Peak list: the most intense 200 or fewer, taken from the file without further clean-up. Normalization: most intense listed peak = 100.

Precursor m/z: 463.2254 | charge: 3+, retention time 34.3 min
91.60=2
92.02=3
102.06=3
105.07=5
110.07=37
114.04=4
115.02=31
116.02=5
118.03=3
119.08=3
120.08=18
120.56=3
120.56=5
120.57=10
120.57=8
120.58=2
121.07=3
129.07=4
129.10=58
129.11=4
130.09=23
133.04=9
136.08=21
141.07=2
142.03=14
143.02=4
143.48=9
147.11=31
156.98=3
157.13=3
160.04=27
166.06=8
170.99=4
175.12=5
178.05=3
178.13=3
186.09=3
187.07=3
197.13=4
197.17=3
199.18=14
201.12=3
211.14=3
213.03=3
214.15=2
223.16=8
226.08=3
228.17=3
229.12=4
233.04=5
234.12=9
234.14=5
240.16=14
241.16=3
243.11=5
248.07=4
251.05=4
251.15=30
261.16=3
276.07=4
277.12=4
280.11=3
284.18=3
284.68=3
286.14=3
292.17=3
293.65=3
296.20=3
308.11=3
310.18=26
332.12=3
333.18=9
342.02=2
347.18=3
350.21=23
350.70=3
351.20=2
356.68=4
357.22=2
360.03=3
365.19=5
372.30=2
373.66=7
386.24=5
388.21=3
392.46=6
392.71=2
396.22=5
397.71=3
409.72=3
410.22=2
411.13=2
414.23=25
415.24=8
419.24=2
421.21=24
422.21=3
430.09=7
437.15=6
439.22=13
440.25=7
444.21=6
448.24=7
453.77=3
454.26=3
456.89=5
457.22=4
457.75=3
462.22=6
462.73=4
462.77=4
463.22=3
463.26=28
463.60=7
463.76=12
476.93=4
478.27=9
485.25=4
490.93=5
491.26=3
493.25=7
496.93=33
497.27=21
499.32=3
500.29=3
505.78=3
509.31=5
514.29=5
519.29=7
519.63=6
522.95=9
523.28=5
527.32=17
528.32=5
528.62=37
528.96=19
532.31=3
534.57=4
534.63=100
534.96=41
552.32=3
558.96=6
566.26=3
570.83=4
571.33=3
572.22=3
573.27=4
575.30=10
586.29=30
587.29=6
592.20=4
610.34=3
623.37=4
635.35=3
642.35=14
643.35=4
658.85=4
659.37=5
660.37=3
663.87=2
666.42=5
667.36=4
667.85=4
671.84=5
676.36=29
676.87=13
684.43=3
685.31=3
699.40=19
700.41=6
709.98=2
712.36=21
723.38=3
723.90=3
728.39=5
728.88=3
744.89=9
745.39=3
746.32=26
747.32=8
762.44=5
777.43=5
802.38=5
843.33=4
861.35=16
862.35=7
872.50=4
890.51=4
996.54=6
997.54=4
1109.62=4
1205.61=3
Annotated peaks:
147.11,y1
310.18,y2
439.22,y3
586.29,y4
293.65,y4²⁺
746.32,y5
373.66,y5²⁺
861.35,y6
228.17,b2
414.23,b4
527.32,b5
642.35,b6
802.38,b7
129.10,y1-H2O
130.09,y1-NH3
292.17,y2-H2O
421.21,y3-H2O
843.33,y6-H2O
211.14,b2-NH3
396.22,b4-H2O
509.31,b5-H2O
386.24,a4
499.32,a5
463.22,parent³⁺
286.14,internal-VGE
437.15,internal-C(+57.02)FE
102.06,E immonium
120.08,F immonium
133.04,C(cam) immonium
136.08,Y immonium
415.24,b4 M+1
422.21,y3-H2O M+1
528.32,b5 M+1
587.29,y4 M+1
643.35,b6 M+1
747.32,y5 M+1
862.35,y6 M+1
Best candidate: KVGELN(+0.98)C(+57.02)FEYK
Match probability: 99%
Molecular formula: C62H94N14O20S
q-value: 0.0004
From protein: Condensin complex subunit dpy-26 (dpy-26, G5EGE9)
Position in protein: 66-76

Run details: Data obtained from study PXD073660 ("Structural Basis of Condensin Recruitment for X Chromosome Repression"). Species sampled: Caenorhabditis elegans. Sample conditions: treatment: BS3 cross-linking; dose: 0.5 mM BS3; extract: in-gel trypsin digest of cross-linked bands. Protein digestion was performed with trypsin. Data acquired on Orbitrap Ascend.